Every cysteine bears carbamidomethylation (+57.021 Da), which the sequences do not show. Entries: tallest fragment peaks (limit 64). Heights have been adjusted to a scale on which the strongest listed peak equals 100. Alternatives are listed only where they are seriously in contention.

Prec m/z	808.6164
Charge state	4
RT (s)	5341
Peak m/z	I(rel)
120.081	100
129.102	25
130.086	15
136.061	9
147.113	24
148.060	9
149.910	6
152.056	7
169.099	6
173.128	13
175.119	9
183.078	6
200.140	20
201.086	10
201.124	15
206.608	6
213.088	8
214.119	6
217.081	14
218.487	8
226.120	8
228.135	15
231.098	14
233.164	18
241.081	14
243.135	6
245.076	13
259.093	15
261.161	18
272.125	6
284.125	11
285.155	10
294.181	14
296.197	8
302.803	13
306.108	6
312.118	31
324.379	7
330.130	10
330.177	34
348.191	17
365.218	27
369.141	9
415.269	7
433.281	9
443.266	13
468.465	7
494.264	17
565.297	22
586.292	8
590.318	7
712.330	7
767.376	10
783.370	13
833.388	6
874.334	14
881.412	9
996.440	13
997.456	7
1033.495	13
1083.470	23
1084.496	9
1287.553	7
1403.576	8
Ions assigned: {"120.08": "Imm-F", "129.10": "y1-H2O", "130.09": "y1-NH3", "147.11": "y1", "217.08": "a2", "245.08": "b2", "272.13": "AEA internal", "294.18": "y2", "312.12": "EEA-H2O internal", "330.13": "EEA internal", "348.19": "y3-NH3", "365.22": "y3", "494.26": "y4", "565.30": "y5", "712.33": "y6", "783.37": "y7", "874.33": "b8"}
Candidates, best first:
1. DEADEKDAIASVNNKEEAGFSNNAM(ox)AEAFK	90%
Calculated monoisotopic mass: 3230.4310 Da | Matched intensity: 42% | Bond coverage: 9 of 29 | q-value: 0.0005 | Protein's organism: Proteus mirabilis | Residues whose order the peaks leave open: D1-E2, A3-A8, I9-N23

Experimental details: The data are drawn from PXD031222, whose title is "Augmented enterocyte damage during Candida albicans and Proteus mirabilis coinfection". The study covers Candida albicans and Proteus mirabilis HI4320. Sample conditions: strain: HI4320; medium: KBM cell culture medium; treatment: none (unconditioned medium); time: 5 h. Proteins were digested with trypsin. The instrument used was Q Exactive HF.